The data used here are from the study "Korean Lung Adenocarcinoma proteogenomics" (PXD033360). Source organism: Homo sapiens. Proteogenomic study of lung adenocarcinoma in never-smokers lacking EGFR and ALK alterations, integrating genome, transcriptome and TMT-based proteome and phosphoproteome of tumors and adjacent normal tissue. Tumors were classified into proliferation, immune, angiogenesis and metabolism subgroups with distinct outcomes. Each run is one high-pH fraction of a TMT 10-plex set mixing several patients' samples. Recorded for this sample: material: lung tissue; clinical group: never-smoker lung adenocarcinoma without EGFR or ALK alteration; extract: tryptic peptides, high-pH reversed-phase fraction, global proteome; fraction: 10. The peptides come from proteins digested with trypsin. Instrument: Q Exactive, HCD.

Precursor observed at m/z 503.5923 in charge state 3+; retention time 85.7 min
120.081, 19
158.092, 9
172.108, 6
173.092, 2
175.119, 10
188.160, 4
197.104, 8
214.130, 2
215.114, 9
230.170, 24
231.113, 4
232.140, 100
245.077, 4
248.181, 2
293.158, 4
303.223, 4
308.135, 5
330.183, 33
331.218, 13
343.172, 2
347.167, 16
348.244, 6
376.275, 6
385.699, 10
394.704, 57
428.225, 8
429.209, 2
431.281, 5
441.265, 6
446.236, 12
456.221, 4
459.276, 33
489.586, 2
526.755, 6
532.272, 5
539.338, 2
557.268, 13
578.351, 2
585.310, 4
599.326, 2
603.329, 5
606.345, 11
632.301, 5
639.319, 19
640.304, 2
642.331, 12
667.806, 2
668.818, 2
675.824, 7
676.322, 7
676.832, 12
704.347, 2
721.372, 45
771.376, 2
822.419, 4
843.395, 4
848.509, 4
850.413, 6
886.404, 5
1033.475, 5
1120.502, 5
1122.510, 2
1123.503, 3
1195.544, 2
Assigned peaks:
ion	m/z
y1 +R	175.119
y2 +G	232.140
y3 +D	347.167
y4 +V	446.236
y6²⁺ +GR	330.183
y7²⁺ +E	394.704
b1 +(+229.16)-T	331.218
b2 +Q	459.276
b3 +F	606.345
b4 +D	721.372
b5 +E	850.413
b7²⁺ +GR	532.272
b9²⁺ +VD	639.319
y1-NH3	158.092
y2-H2O	214.130
y2-NH3	215.114
y4-H2O	428.225
y4-NH3	429.209
y5-NH3	585.310
y5-NH3²⁺	293.158
y6-NH3	642.331
y7-NH3	771.376
y7-H2O²⁺	385.699
y8-NH3	886.404
y9-NH3	1033.475
b2-H2O	441.265
b4-NH3	704.347
a1	303.223
a2	431.281
a3	578.351
a5	822.419
internal DE	245.077
internal EGR	343.172
F immonium	120.081
intact tag	230.170
Peptide candidates: {"(+229.16)-TQFDEGRVDGR": "99%"}
Formula: C60[13C]4H102N19[15N]O22 | Error: -2.1 ppm | Backbone bonds with an ion: 9 of 10 | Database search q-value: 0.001 | From protein: Liprin-beta-1 (PPFIBP1, Q86W92) | Residues: 738-748 | Species: Homo sapiens | Measured neutral mass: 1507.755 Da | Residues the ladder does not order: G6-R7